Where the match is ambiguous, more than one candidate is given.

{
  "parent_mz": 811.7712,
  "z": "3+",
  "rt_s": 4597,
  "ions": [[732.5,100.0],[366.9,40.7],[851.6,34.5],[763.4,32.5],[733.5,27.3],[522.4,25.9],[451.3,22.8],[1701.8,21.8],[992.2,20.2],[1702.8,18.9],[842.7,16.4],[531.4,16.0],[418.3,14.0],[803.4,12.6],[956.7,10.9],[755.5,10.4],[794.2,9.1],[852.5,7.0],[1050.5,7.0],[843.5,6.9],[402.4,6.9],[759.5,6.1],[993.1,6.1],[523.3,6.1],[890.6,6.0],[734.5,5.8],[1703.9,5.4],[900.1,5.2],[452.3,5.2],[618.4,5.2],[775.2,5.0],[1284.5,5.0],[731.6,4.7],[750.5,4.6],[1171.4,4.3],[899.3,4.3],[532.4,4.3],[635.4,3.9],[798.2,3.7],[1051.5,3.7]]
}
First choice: [TMTpro]-IISNASC[Carbamidomethyl]TTNC[Trioxidation]LAPLAK[TMTpro] (confidence 80%); else another sequence or form (confidence 20%)
Identified fragments: y4 or b4 = 732.5; y4++ or b4++ = 366.9; y13++ or b13++ = 851.6; y11-H2O++ = 763.4; y2 = 522.4; y1 = 451.3; y13 or b13 = 1701.8; b16++ = 992.2; b13-H2O++ or y13-H2O++ = 842.7; b2 = 531.4; b1 = 418.3; b5 or y5 = 803.4; b15++ = 956.7; b7 = 1050.5; b11++ = 759.5; y2 13C = 523.3; b6 = 890.6; y1 13C = 452.3; b11-H2O++ = 750.5; b2 13C = 532.4; y3 = 635.4; b7 13C = 1051.5

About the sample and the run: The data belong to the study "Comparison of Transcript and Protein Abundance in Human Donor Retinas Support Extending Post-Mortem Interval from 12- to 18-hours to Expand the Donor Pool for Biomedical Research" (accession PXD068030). The sample under study is from Homo sapiens. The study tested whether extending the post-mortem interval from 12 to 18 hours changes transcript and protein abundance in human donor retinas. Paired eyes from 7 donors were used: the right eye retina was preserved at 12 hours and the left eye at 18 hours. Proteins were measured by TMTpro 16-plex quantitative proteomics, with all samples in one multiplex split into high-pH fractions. Digestion of the proteins employed trypsin. These are CID spectra acquired on Orbitrap Eclipse. MS2 resolution: low (0.5 m/z tolerance).